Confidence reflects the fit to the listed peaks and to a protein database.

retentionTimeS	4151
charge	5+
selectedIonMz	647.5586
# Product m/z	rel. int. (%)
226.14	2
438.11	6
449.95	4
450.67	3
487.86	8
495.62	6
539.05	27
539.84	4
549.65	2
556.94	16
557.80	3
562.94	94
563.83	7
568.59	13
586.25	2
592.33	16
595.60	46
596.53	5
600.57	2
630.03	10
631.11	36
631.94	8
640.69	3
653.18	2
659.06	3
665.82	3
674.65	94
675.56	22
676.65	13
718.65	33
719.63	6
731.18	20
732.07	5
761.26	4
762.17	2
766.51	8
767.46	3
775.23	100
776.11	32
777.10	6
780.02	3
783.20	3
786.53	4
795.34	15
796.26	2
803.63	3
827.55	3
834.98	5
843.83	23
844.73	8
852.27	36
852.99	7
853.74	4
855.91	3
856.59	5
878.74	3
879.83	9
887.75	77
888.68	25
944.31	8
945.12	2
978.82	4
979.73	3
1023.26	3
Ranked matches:
1. KVADALASAAGHLDDLPGALSALSDLHAHKLR (90%)
Modifications: none
Calculated monoisotopic mass: 3232.7317 Da
Cleavages seen: 11 of 31
Protein match: Hemoglobin subunit alpha (Hba, P01942)
Residues: 62-93
Precursor neutral mass: 3232.757 Da
Residues whose order the peaks leave open: K1-L6, A7-A9, A10-D15, S24-R32
What each peak is: 539.05 (y9²⁺), 595.60 (y10²⁺), 631.11 (y11²⁺), 674.65 (y12²⁺), 731.18 (y13²⁺), 795.34 (y15²⁺), 843.83 (y16²⁺), 562.94 (y16³⁺), 879.83 (y26³⁺), 827.55 (b9), 718.65 (b15²⁺), 775.23 (b16²⁺), 852.27 (b18²⁺), 568.59 (b18³⁺), 887.75 (b19²⁺), 592.33 (b19³⁺), 944.31 (b20²⁺), 630.03 (b20³⁺), 1023.26 (b22²⁺)

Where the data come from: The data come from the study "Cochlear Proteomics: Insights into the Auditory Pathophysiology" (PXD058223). The sample derives from Mus musculus. Recorded for this sample: strain: BALB/c; material: cochlea. The digest was prepared with trypsin. Spectra were acquired by CID fragmentation; the instrument was LTQ Orbitrap Velos. Fragment masses are of low resolution, good to about 0.5 m/z.